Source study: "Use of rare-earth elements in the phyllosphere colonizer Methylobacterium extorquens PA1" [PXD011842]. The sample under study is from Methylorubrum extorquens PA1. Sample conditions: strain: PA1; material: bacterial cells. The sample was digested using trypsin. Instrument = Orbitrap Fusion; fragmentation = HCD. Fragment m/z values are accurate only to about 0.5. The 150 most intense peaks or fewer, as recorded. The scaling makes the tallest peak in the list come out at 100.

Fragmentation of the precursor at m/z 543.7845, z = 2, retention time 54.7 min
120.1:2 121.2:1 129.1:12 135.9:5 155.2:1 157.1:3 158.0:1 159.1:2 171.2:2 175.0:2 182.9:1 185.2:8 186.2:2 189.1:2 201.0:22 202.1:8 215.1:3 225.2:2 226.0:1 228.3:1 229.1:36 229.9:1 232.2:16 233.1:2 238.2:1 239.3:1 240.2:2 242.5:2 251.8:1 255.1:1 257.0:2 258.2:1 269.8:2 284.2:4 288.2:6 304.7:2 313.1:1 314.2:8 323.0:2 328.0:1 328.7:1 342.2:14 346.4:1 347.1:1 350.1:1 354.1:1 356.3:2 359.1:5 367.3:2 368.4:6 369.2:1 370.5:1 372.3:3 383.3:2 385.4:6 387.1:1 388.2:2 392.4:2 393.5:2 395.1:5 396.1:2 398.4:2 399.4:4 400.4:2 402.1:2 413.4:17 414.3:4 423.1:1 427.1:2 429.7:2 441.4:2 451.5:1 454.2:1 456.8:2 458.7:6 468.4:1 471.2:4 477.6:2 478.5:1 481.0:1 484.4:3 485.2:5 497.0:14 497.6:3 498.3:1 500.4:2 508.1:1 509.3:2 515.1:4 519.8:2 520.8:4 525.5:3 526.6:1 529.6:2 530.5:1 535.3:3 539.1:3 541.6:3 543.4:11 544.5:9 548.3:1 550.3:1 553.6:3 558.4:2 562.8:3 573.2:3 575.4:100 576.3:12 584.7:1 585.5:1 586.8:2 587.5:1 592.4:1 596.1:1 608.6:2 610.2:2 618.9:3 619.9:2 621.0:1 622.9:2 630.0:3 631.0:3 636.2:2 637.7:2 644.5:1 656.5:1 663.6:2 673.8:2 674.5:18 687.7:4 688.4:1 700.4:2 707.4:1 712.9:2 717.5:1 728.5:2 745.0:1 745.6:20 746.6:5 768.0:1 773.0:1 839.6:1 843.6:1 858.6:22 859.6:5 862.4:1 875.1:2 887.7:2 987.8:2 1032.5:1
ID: VELAVPMDGR (confidence 99%)
Elemental formula: C46H79N13O15S; Calculated monoisotopic mass: 1085.5539 Da; Error: +0.5 ppm; Matched intensity: 49%; Bond coverage: 5 of 9; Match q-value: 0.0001
Assigned peaks:
mz,ion
201.0,a2
215.1,y2-NH3
229.1,b2
232.2,y2
314.2,a3
342.2,b3
385.4,a4
413.4,b4
414.3,b4 isotope
575.4,y5
576.3,y5 isotope
674.5,y6
745.6,y7
746.6,y7 isotope
858.6,y8
859.6,y8 isotope